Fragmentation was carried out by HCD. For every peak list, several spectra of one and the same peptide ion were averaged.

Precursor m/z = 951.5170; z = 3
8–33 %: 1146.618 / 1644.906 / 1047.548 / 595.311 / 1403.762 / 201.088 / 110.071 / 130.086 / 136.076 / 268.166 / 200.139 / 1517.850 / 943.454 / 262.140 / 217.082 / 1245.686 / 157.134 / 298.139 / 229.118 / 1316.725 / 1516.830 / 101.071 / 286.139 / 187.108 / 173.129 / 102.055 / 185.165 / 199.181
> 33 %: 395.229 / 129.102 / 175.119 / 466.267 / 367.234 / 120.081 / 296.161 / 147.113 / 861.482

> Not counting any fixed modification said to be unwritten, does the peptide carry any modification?
Yes, it is modified: cyclisation to pyroglutamate on Q1.

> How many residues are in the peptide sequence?
A total of 29 residues.

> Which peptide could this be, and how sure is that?
Q[Gln->pyro-Glu]AIVAEVSEVAKGALSAVVADSRGVTVDK (99%)

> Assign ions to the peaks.
imm(E)	102.055
y_1-H2O	129.102
y_1-NH3	130.086
y_1	147.113
int(VS)	187.108
int(AK)	200.139
int(AE)	201.088
int(SE)	217.082
int(EV)	229.118
y_2	262.140
a_3	268.166
int(VAD)	286.139
b_3	296.161
a_4	367.234
b_4	395.229
b_5	466.267
b_6	595.311
y_8	861.482
y_10	1047.548
y_11	1146.618
y_12	1245.686
y_13	1316.725
y_14	1403.762
y_15	1516.830
y_15 13C	1517.850
y_17	1644.906

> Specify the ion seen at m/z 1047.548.
The peak at m/z 1047.548 comes from y_10, that is, the last 10 residues (ADSRGVTVDK), charge 1+.